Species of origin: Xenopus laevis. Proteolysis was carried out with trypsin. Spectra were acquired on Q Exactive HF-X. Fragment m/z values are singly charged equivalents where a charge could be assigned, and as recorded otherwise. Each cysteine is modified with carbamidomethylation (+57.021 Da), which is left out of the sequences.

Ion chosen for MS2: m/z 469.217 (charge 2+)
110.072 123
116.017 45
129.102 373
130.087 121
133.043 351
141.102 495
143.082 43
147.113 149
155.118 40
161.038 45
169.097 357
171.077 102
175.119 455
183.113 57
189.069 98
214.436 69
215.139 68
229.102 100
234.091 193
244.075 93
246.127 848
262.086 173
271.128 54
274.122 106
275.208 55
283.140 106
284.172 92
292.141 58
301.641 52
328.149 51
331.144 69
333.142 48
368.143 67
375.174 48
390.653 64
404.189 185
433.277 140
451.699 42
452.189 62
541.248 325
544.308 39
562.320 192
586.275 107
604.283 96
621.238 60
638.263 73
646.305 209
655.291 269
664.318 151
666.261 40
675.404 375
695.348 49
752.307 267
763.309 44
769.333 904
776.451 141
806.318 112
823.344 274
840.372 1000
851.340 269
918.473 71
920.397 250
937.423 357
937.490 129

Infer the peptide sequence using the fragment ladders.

With a charge of 2+, the precursor at m/z 469.217 amounts to 936.419 Da as a neutral molecule.

y ladder from the C-terminus, baseline water + proton = 19.018:
y1 175.119: +156.101 = R
y3 404.189: +229.070 = possibly D + N (order not shown)
y4 541.248: +137.059 = H
y5 655.291: +114.043 = N
y6 769.333: +114.042 = N
y7 840.372: +71.039 = A
Going from the last y ion to the whole peptide (MH+): 97.05 = P

With a proton (1.007) as the starting point, the b ladder from the N-terminus reads:
b2 169.097: +168.090 = possibly A + P (order not shown)
b3 283.140: +114.043 = N
b? 763.309: +480.169 = an open gap
Remaining mass between the last b ion and MH+ - H2O: 156.11 = R

Combined: PANNH[229.070]R. These steps give only the mass of each gap.

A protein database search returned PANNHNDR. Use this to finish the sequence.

- ND: calculated 229.070, observed 229.070
Whole peptide: calculated 936.416 Da, measured 936.419.

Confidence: 0.99
Labelled peaks:
| m/z | ion |
|---|---|
| 175.119 | y1 |
| 404.189 | y3 |
| 541.248 | y4 |
| 271.128 | y4++ |
| 655.291 | y5 |
| 328.149 | y5++ |
| 769.333 | y6 |
| 840.372 | y7 |
| 169.097 | b2 |
| 283.140 | b3 |
| 763.309 | b7 |
| 638.263 | y5-NH3 |
| 752.307 | y6-NH3 |
| 823.344 | y7-NH3 |
| 141.102 | a2 |
| 937.423 | parent |
| 110.072 | imm(H) |